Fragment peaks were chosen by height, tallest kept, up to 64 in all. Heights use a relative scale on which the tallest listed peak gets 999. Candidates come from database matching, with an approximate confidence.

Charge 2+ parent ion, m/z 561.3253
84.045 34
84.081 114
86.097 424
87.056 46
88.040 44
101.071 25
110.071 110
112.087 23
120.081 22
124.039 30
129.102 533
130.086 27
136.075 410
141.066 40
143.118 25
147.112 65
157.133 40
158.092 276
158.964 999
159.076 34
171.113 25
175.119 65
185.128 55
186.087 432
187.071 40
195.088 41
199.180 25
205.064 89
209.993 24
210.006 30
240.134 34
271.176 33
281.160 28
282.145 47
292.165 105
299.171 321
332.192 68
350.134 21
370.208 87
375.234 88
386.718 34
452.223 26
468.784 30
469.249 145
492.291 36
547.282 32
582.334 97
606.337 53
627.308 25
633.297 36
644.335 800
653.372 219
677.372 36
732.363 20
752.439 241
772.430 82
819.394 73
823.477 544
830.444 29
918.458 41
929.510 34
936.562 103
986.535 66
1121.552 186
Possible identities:
#1 NAIAVAIHNAK (99%)
Mods: none
Formula: C49H84N16O14
Error: +0.7 ppm
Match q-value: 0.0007
Protein: YNCE-like beta-propeller domain-containing protein (NCAV_0415, A0A2K5APS5)
Location: 128-138
Observed mass: 1120.636 Da
Peptide ends: one end was not made by the enzyme
Residues the ladder does not order: N1-A2, N9-A10
Assignments:
147.112	y1+
332.192	y3+
469.249	y4+
582.334	y5+
653.372	y6+
752.439	y7+
823.477	y8+
936.562	y9+
468.784	y9++
186.087	b2+
299.171	b3+
370.208	b4+
129.102	y1-H2O+
130.086	y1-NH3+
452.223	y4-NH3+
281.160	b3-H2O+
282.145	b3-NH3+
87.056	a1+
158.092	a2+
271.176	a3+
143.118	internal AV-CO
157.133	internal AI-CO
171.113	internal AV
185.128	internal AI
84.081	immonium K-NH3
86.097	immonium L/I
110.071	immonium H

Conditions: The material is from Candidatus Nitrosocaldus cavascurensis. Recorded for this sample: material: cell membrane fraction; medium: freshwater medium with 1 mM ammonium chloride and 1 mM pyruvate; setting: bioreactor batch culture at 68 °C, pH 7.0; extract: n-dodecyl-beta-D-maltoside solubilized membrane proteins, blue-native PAGE gel bands. For digestion, trypsin was used. Instrument for these spectra: Q Exactive HF. Fragments with a clear isotope pattern were recalculated as singly charged ions.